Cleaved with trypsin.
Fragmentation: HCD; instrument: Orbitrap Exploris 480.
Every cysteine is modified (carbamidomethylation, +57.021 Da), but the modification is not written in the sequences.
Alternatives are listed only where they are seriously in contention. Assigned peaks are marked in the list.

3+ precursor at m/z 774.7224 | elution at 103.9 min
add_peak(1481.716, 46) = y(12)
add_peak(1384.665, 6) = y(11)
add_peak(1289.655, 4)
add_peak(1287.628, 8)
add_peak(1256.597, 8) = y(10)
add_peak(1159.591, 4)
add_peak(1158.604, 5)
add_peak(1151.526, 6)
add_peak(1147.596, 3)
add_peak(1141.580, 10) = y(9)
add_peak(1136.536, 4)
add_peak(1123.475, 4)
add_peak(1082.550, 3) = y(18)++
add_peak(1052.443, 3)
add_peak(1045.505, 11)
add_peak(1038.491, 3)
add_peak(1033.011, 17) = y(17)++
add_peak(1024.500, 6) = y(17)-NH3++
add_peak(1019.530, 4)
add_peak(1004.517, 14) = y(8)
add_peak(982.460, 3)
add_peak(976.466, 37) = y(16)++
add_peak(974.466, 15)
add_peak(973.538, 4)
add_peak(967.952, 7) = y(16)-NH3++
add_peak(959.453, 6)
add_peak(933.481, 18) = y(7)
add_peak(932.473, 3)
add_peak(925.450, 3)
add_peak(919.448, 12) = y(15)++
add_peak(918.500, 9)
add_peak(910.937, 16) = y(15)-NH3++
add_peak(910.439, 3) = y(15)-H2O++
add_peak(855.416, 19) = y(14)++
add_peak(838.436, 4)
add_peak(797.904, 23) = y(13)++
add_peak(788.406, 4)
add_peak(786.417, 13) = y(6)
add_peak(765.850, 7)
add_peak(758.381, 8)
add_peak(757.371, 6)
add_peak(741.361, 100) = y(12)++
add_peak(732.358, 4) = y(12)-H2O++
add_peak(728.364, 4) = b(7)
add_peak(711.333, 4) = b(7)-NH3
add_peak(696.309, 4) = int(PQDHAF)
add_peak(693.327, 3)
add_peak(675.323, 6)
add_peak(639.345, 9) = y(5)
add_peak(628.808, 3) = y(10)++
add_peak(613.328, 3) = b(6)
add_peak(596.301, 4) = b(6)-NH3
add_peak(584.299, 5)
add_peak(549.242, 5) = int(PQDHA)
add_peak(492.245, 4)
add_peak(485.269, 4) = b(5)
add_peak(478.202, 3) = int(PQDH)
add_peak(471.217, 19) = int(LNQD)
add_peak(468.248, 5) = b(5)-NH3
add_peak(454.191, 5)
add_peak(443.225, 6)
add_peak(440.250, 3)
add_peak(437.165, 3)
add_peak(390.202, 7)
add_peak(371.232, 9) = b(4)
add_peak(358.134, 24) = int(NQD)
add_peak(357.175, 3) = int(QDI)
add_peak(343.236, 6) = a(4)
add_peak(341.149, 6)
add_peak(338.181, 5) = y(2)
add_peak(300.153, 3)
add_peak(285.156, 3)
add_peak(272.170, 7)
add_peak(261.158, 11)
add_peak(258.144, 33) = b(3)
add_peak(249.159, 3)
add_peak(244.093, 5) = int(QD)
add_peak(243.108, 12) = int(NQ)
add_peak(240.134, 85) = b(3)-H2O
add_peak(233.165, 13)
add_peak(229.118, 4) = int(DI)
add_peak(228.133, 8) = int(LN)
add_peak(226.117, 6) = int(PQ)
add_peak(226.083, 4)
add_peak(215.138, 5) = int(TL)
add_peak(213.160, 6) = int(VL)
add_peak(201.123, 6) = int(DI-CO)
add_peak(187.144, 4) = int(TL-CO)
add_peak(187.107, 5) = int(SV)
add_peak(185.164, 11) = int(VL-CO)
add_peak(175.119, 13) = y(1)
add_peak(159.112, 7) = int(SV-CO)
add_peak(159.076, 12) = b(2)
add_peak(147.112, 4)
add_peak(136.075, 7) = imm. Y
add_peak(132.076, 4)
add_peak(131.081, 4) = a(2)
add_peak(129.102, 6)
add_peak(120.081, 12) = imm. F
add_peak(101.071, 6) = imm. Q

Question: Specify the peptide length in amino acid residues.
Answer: The peptide has 20 residues.

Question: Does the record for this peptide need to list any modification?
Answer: No, none.

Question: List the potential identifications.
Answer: ASVLNQDIPQDHAFFSTLYR
Estimated probability: 99%

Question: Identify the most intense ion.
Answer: The peak at m/z 741.361 is y(12)++: the last 12 residues (PQDHAFFSTLYR), charge 2+.

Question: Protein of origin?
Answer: WbpG protein (wbpG, Q7WYR3, Rhizobium johnstonii), residues 144 to 163; it is shared, with other genes numbering 2.

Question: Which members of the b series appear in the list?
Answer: b2, b3, b4, b5, b6 and b7.

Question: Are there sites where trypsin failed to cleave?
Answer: Missed sites: 0.